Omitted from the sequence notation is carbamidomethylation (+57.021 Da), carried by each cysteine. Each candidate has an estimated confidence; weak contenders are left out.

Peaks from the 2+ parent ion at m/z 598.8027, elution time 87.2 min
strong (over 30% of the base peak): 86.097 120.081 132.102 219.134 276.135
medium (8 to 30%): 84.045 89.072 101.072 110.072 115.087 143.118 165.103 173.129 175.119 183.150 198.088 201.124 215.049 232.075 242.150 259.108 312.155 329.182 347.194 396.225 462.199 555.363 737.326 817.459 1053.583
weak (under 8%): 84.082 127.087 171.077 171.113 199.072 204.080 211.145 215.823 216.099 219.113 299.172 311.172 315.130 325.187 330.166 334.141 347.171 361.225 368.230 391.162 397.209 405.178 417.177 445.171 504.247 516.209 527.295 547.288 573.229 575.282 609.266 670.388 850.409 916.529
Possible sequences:
- FQADFAGIQSL, 0.99
Elemental formula: C55H81N13O17
Error: +2.9 ppm
Measured neutral mass: 1195.591 Da
Assignments:
  84.045 imm(Q-NH3)
  86.097 imm(L/I)
  101.072 imm(Q)
  120.081 imm(F)
  132.102 y1+
  143.118 int GI-CO
  171.113 int GI
  198.088 int QS-H2O
  201.124 y2-H2O+
  216.099 int QS
  219.113 int FA
  219.134 y2+
  242.150 int IQ
  259.108 b2-NH3+
  276.135 b2+
  299.172 int GIQ
  315.130 int QAD
  329.182 y3-H2O+
  330.166 y3-NH3+
  334.141 int ADF
  347.171 b3+
  347.194 y3+
  391.162 int DFAG
  405.178 int ADFA
  445.171 b4-NH3+
  462.199 b4+
  609.266 b5+
  737.326 b7+
  850.409 b8+

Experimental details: This one is from Methanococcus maripaludis. The sample: strain: JJ (DSM 2067); genome: CP026606; material: cells; medium: McSe medium. Cleaved with trypsin. Fragmentation: HCD; instrument: Q Exactive.